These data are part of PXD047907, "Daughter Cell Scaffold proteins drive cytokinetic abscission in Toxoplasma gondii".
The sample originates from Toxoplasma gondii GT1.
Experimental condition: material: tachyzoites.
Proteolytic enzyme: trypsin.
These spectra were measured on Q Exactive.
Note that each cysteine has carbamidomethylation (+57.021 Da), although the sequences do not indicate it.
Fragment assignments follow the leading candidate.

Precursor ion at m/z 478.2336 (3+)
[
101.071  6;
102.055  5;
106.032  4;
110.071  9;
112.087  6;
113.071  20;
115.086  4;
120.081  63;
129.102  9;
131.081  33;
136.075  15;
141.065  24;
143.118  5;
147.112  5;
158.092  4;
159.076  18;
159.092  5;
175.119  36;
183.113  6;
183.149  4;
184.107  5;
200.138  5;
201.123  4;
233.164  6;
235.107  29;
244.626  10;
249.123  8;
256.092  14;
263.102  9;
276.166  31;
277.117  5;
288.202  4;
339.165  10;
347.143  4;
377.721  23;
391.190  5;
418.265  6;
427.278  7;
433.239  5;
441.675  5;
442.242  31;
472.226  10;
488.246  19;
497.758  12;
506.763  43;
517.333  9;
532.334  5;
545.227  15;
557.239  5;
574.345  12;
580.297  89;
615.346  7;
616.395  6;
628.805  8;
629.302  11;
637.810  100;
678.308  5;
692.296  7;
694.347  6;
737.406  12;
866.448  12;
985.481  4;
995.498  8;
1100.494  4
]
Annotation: 102.055 is immonium E, 112.087 is immonium R-17, 120.081 is immonium F, 131.081 is a2, 136.075 is immonium Y, 141.065 is b2-18, 158.092 is y1-17, 159.076 is b2, 175.119 is y1, 235.107 is internal DF-28, 249.123 is internal FE-28, 256.092 is b3-18, 263.102 is internal DF, 277.117 is internal FE, 377.721 is y5^2, 427.278 is y3-17, 433.239 is y6-18^2, 442.242 is y6^2, 472.226 is prec-18^3, 497.758 is y7-18^2, 506.763 is y7^2, 574.345 is y4-17, 580.297 is y8^2, 628.805 is y9-18^2, 629.302 is y9-17^2, 637.810 is y9^2, 737.406 is y5-17, 866.448 is y6-17, 995.498 is y7-17
Rank 1: GTDFEEYFLRR (0.99)
Modifications: none
Chemical formula: C65H93N17O20
Theoretical neutral mass: 1431.6783 Da
Share of listed intensity explained: 71%
Bonds covered: 6 of 10
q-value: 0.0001
Protein: RNA helicase (TGGT1_313010, S7W8B2)
Taxon: Toxoplasma gondii